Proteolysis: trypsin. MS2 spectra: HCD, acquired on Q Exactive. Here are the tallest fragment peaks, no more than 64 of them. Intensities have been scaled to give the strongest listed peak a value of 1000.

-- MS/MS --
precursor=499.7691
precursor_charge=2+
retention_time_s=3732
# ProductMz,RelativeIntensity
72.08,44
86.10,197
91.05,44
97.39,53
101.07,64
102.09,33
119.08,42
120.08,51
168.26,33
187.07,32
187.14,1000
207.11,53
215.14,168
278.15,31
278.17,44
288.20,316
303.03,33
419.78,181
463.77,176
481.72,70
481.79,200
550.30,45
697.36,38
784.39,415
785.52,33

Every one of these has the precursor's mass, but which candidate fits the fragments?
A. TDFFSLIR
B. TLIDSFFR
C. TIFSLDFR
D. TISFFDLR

(D)
Matched b and y ions by option: 1 for A, 2 for B, 3 for C and 5 for D.

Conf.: 98%
Peak annotations: 86.10 -> immonium L/I; 120.08 -> immonium F; 187.14 -> a2+; 215.14 -> b2+; 288.20 -> y2+; 550.30 -> y4+; 697.36 -> y5+; 784.39 -> y6+